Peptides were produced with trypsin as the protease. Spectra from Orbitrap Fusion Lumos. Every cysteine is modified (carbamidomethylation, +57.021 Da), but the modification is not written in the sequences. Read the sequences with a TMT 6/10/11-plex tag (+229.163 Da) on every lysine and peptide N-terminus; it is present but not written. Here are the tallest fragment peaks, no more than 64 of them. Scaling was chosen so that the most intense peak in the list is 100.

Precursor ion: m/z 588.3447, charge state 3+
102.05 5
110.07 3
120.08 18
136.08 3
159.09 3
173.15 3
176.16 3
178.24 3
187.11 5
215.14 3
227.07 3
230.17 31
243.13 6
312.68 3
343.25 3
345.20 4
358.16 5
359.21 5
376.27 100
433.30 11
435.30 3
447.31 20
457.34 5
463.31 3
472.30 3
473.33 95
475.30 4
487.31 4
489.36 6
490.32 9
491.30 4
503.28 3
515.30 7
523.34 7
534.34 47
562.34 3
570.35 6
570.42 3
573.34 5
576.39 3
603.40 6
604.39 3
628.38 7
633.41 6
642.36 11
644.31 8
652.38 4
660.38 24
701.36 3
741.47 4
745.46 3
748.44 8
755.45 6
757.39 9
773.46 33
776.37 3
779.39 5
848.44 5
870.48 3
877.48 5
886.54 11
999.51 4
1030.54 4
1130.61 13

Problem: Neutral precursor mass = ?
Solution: Mass (neutral) 1762.012 Da, computed as (m/z − 1.00728) × 3.

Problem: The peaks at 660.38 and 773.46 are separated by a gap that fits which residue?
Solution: The distance between the peaks is 113.08, which fits the residue mass of leucine or isoleucine (L/I), 113.08.

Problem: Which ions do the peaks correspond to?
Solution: 376.27 y1 | 447.31 y2 | 534.34 y3 | 633.41 y4 | 748.44 y5 | 877.48 y6 | 359.21 b1 | 472.30 b2 | 573.34 b3 | 660.38 b4 | 773.46 b5 | 886.54 b6 | 1130.61 b8 | 642.36 b4-H2O | 755.45 b5-H2O | 745.46 a5 | 187.11 internal VS | 215.14 internal LT | 243.13 internal LE | 358.16 internal LED | 102.05 E immonium | 230.17 whole tag

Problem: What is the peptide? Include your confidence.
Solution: ELTSLLEDVSAK
Confidence: 0.99
Lower-ranked matches: none found

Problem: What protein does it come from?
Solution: Albumin domain-containing protein (AFM, A0ABI7XFI2), residues 254 to 265.

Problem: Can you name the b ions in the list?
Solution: b1, b2, b3, b4, b5, b6 and b8.

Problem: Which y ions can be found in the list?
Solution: y1, y2, y3, y4, y5 and y6.

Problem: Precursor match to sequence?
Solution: m/z calculated: 588.3449. Resulting error: -0.4 ppm.